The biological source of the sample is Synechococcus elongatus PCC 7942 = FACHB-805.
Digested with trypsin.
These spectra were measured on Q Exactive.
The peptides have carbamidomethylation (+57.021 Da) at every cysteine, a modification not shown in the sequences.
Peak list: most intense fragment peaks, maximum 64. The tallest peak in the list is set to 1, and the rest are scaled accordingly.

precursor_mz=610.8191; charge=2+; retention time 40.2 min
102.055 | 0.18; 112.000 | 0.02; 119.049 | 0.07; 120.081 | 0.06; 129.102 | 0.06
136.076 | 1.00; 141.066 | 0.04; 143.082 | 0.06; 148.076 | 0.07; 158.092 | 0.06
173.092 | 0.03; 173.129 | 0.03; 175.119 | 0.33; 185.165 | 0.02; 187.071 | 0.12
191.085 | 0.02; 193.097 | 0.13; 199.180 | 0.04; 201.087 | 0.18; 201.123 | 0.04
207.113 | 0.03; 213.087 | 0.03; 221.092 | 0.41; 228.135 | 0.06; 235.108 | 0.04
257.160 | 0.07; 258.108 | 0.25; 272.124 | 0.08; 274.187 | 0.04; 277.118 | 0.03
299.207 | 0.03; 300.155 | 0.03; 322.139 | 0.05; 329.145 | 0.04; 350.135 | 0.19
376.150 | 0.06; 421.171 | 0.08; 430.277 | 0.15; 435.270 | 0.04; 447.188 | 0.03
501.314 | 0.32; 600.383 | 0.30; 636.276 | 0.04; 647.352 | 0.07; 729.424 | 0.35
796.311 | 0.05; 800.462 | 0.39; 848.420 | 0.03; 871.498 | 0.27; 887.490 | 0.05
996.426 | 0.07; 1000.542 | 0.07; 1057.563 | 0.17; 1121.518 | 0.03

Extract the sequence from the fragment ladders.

The precursor, m/z 610.8191 with charge state 2+, has neutral mass 1219.624 Da.

The y ladder begins at 19.018 (water plus a proton) and is read from the C-terminus:
y1 175.119: +156.101 = R
y2 274.187: +99.068 = V
y? 430.277: +156.090 = maybe R, or G + V; order not shown
y? 501.314: +71.037 = A
y? 600.383: +99.069 = V
y? 729.424: +129.041 = E
y? 800.462: +71.038 = A
y? 871.498: +71.036 = A
y? 1000.542: +129.044 = E
y? 1057.563: +57.021 = G
Step from the last y ion to MH+: 163.07 = Y

b-ion series, N-terminus onward, starting at 1.007 (a proton):
b2 221.092: +220.085 = maybe G + Y; order not shown
b3 350.135: +129.043 = E
b4 421.171: +71.036 = A

What the steps support is YGEAAEVA{156.090}VR; they leave the rest open.

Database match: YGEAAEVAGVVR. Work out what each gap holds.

The gap of 156.090 is GV, calculated 156.090.
Peptide mass: 1219.620 Da (calculated).

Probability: 0.99
Labelled peaks:
* 175.119 = y1
* 274.187 = y2
* 430.277 = y4
* 501.314 = y5
* 600.383 = y6
* 729.424 = y7
* 800.462 = y8
* 871.498 = y9
* 1000.542 = y10
* 1057.563 = y11
* 221.092 = b2
* 350.135 = b3
* 421.171 = b4
* 158.092 = y1-17
* 257.160 = y2-17
* 193.097 = a2
* 322.139 = a3
* 143.082 = internal-AA
* 173.092 = internal-EA-28
* 187.071 = internal-GE
* 201.087 = internal-EA
* 228.135 = internal-VAG
* 258.108 = internal-GEA
* 272.124 = internal-EAA
* 300.155 = internal-AEV
* 329.145 = internal-GEAA
* 102.055 = Imm-E
* 136.076 = Imm-Y